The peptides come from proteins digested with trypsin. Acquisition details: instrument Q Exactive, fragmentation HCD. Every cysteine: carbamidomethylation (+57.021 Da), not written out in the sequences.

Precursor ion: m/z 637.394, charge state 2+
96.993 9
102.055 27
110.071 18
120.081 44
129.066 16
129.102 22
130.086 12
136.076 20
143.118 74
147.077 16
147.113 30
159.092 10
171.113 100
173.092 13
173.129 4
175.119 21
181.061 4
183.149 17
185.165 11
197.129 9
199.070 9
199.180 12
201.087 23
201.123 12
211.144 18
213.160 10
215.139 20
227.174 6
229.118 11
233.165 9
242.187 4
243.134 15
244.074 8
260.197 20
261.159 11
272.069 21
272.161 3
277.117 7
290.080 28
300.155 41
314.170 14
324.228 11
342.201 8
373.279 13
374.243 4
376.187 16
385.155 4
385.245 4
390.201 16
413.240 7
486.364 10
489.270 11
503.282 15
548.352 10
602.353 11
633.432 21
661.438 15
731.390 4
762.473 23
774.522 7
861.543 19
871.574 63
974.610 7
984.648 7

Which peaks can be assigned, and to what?
y(1) 147.113, y(2) 260.197, y(3) 373.279, y(4) 486.364, y(5) 633.432, y(6) 762.473, y(7) 861.543, b(2) 171.113, b(3) 300.155, b(4) 413.240, y(1)-H2O 129.102, y(1)-NH3 130.086, y(2)-H2O 242.187, a(2) 143.118, a(3) 272.161, a(4) 385.245, AEL internal 314.170, ELV internal 342.201, FLL internal 374.243, VEF internal 376.187, EFL internal 390.201, LVEF internal 489.270, EFLL internal 503.282, immonium E 102.055, immonium F 120.081

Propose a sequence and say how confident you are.
VAELVEFLLLK (0.99)

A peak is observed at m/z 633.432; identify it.
The ion y(5) accounts for m/z 633.432: the last 5 residues (FLLLK), charge 1+.